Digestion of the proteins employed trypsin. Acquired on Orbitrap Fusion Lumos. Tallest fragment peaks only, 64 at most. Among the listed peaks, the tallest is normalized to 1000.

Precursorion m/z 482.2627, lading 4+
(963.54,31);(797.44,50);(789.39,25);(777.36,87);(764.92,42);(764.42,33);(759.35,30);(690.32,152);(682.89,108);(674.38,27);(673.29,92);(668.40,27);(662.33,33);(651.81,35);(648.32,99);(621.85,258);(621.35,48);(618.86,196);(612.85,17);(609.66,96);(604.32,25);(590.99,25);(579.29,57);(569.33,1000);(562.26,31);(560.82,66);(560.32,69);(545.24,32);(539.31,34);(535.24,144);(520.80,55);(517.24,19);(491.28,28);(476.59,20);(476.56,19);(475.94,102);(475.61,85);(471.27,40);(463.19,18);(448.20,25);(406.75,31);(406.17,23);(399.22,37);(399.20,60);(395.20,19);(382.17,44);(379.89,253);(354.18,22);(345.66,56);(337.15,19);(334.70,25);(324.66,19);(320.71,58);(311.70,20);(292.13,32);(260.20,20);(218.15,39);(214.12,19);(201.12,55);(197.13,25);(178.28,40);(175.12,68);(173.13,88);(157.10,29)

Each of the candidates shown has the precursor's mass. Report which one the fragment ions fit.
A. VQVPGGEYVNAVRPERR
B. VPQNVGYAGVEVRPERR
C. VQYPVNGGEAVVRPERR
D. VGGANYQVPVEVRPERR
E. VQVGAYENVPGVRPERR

The peptide is VGGANYQVPVEVRPERR (D). The number of matched b and y ions is 3 for A, 6 for B, 3 for C, 16 for D and 3 for E.

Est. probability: 0.99
Peak annotations: 157.10 -> b2 | 175.12 -> y1 | 197.13 -> internal-VP | 214.12 -> b3 | 292.13 -> internal-YQ | 379.89 -> y9+++ | 382.17 -> b5-NH3 | 399.20 -> b5 | 406.17 -> internal-NYQ | 406.75 -> y6++ | 471.27 -> y7++ | 520.80 -> y8++ | 545.24 -> b6-NH3 | 560.32 -> y9-H2O++ | 560.82 -> y9-NH3++ | 562.26 -> b6 | 569.33 -> y9++ | 609.66 -> y16+++ | 618.86 -> y10++ | 673.29 -> b7-NH3 | 674.38 -> y11-NH3++ | 682.89 -> y11++ | 690.32 -> b7 | 764.42 -> y12++ | 764.92 -> y12++ 13C | 789.39 -> b8